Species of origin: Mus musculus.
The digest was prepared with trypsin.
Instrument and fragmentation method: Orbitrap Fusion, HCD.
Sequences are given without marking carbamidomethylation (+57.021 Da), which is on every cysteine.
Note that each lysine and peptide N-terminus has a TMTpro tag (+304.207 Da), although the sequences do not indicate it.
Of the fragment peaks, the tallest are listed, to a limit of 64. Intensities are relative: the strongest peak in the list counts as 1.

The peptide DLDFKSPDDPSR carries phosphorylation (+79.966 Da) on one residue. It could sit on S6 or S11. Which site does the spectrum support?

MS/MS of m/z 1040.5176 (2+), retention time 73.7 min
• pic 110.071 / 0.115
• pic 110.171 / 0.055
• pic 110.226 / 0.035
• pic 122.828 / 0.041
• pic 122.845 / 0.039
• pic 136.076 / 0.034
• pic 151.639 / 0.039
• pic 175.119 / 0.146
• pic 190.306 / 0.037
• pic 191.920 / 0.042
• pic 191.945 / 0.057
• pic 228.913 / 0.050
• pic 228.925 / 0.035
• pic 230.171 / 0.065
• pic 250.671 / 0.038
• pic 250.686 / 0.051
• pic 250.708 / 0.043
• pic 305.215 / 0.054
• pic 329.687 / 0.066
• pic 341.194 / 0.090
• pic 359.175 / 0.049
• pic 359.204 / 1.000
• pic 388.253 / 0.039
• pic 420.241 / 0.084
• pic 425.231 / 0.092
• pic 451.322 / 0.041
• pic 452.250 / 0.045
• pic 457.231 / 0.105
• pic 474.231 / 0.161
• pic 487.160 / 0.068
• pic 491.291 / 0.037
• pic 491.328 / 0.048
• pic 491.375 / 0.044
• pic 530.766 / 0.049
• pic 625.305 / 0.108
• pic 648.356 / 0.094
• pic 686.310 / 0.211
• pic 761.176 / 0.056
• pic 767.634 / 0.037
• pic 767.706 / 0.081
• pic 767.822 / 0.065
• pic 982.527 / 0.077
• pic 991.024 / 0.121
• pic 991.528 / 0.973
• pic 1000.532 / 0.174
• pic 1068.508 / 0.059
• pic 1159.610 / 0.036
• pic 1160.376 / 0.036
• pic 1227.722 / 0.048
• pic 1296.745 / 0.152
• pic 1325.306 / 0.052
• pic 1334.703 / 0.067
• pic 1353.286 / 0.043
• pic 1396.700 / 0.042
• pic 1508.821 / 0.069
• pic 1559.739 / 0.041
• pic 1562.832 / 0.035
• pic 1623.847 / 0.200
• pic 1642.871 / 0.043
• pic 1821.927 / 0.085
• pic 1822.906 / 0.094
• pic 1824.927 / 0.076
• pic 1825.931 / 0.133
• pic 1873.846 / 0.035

The site turns out to be S6: DLDFKS[Phospho]PDDPSR. Checked against y_3 at 359.204, y_4 at 474.231 and y_6 at 686.310: S6 fits, no fit for S11.

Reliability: 99%
Assigned peaks: 175.119 y_1; 359.204 y_3; 474.231 y_4; 686.310 y_6; 420.241 b_1; 648.356 b_3; 1227.722 b_5; 341.194 y_3-H2O; 1334.703 y_9-H3PO4; 1296.745 b_6-H3PO4; 1508.821 b_8-H3PO4; 1623.847 b_9-H3PO4; 991.528 prec-H3PO4^2; 305.215 tag ion